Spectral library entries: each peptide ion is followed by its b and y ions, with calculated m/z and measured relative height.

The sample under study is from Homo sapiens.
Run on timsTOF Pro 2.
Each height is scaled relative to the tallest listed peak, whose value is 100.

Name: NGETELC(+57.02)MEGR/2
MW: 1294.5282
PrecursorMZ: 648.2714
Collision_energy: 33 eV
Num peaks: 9
301.114 69 b3
361.183 73 y3
492.223 79 y4
531.205 58 b5
652.254 100 y5
765.338 72 y6
894.381 73 y7
995.428 76 y8
1124.471 27 y9

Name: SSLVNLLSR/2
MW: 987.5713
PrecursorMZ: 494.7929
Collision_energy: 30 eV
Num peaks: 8
288.155 59 b3
375.235 42 y3
488.319 37 y4
602.362 100 y5
614.351 33 b6
701.430 65 y6
814.515 51 y7
901.547 42 y8

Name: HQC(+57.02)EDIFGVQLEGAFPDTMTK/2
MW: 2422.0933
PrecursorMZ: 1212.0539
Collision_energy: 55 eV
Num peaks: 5
480.249 83 y4
555.198 100 b4
595.276 17 y5
692.328 75 y6
910.434 32 y8

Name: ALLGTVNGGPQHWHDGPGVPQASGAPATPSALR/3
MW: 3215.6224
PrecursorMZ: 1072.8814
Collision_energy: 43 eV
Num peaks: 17
543.325 52 y5
644.373 43 y6
662.354 55 y14^2+
669.393 56 b7
812.462 68 y8
883.500 28 y9
897.937 100 b18^2+
940.521 66 y10
943.479 72 y20^2+
947.471 54 b19^2+
1027.553 58 y11
1036.519 24 y21^2+
1098.590 64 y12
1246.115 68 y25^2+
1323.702 44 y14
1331.647 80 y27^2+
1381.181 57 y28^2+

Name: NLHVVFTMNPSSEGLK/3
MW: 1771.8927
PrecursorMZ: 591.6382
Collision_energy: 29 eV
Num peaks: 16
317.218 59 y3
359.193 76 y7^2+
365.193 55 b3
406.227 77 b7^2+
446.261 48 y4
464.262 70 b4
533.293 47 y5
563.330 82 b5
620.325 48 y6
710.398 36 b6
717.378 60 y7
811.446 94 b7
831.421 100 y8
942.487 32 b8
962.461 29 y9
1056.530 29 b9

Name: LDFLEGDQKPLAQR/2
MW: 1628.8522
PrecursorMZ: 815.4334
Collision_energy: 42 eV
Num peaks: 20
374.215 19 y3
376.187 32 b3
487.299 15 y4
489.271 11 b4
584.352 100 y5
618.313 17 b5
675.335 12 b6
712.446 29 y6
790.362 8 b7
840.505 41 y7
918.420 7 b8
955.532 8 y8
1012.553 42 y9
1046.515 10 b9
1141.596 42 y10
1143.568 9 b10
1254.680 5 y11
1256.652 6 b11
1327.689 10 b12
1455.748 4 b13

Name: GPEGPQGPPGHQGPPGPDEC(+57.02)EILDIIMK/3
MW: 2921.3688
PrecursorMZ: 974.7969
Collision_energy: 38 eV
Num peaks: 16
284.124 14 b3
391.237 42 y3
504.321 13 y4
570.265 100 b12^2+
623.278 41 b7
695.829 60 b15^2+
830.379 26 b18^2+
845.516 9 y7
863.923 20 y15^2+
892.434 48 y16^2+
974.559 25 y8
974.916 15 b20^2+
1150.556 47 y21^2+
1196.544 19 b13
1291.623 14 y24^2+
1323.119 27 b26^2+

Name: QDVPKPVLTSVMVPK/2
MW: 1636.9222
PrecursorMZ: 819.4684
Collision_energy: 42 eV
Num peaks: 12
343.161 28 b3
343.234 100 y3
474.274 55 y4
568.309 26 b5
761.423 31 y7
874.507 27 y8
877.514 30 b8
1070.628 20 y10
1164.662 28 b11
1295.703 34 b12
1295.776 24 y12
1394.771 30 b13

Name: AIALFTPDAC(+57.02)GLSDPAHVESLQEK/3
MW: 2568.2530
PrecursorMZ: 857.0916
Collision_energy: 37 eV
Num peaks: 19
256.166 57 b3
369.250 95 b4
485.254 72 y8^2+
516.318 47 b5
569.299 56 y10^2+
604.330 100 y5
617.366 54 b6
670.328 99 y12^2+
733.373 50 y6
832.441 67 y7
928.428 73 y17^2+
969.500 47 y8
976.955 88 y18^2+
1027.478 54 y19^2+
1101.013 89 y20^2+
1137.590 31 y10
1157.555 74 y21^2+
1193.073 55 y22^2+
1339.649 99 y12